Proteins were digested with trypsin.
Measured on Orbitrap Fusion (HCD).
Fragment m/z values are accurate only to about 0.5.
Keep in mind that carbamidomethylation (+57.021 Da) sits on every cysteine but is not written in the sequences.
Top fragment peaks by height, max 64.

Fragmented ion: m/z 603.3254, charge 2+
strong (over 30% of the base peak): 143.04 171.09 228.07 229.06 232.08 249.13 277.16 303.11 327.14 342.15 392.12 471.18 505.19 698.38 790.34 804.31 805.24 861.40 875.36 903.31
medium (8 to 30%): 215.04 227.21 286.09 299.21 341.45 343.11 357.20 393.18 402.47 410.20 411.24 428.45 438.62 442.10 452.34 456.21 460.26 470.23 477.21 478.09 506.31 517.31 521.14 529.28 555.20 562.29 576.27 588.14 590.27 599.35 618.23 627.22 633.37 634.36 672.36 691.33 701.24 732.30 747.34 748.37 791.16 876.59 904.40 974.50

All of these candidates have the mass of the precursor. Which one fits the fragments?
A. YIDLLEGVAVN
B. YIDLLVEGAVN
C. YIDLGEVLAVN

Answer: A, YIDLLEGVAVN. Matches (b and y ions) = 13 for A, 10 for B and 11 for C.

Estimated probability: 0.99
Ions assigned:
mz,ion
392.12,b3
232.08,y2
804.31,b7
249.13,a2
505.19,b4
805.24,b7 iso1
277.16,b2
903.31,b8
303.11,y3
393.18,b3 iso1
904.40,b8 iso1
215.04,y2-NH3
701.24,y7
974.50,b9
618.23,b5
590.27,a5
477.21,a4
286.09,y3-NH3
588.14,y6
506.31,b4 iso1
747.34,b6